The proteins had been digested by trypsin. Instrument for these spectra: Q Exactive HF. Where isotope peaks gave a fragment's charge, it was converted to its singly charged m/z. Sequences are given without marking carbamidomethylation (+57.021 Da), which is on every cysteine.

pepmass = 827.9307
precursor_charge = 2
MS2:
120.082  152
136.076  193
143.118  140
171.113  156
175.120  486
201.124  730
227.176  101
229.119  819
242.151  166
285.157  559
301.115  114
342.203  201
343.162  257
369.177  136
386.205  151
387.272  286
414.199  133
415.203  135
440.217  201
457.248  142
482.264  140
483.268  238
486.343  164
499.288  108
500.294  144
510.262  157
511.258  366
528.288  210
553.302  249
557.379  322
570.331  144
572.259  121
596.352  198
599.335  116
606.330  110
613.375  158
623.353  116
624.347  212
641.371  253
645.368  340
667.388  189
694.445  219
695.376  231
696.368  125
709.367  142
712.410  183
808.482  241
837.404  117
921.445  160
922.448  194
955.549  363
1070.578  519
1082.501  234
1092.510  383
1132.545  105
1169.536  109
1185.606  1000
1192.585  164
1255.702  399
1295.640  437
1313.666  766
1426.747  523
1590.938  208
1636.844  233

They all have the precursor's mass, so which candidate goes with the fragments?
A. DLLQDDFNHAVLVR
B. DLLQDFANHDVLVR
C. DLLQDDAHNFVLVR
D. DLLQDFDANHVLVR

A fits best. The number of matched b and y ions is 14 for A, 10 for B, 11 for C and 11 for D.

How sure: almost certain, 99%
Fragment assignments:
ion	m/z
imm(F)	120.082
internal-AV-CO	143.118
internal-AV	171.113
y1	175.120
a2	201.124
internal-LL	227.176
b2	229.119
internal-LQ	242.151
b3	342.203
y3	387.272
y4	486.343
y5	557.379
y6	694.445
y7	808.482
y8	955.549
y9	1070.578
b10	1169.536
y10	1185.606
y11	1313.666
y12	1426.747